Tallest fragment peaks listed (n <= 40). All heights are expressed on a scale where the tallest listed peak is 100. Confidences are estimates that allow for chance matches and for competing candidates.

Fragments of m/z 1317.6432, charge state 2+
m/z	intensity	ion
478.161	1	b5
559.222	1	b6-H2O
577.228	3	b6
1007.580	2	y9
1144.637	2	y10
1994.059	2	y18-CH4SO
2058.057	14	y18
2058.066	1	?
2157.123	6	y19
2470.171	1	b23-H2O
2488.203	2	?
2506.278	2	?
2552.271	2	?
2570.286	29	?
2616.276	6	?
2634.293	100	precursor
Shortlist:
  GSM(+15.99)ADVPADLM(+15.99)EQIHGLETLFTVK [tentative]
Measured neutral mass: 2633.272 Da

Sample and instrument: The proteins had been digested by trypsin.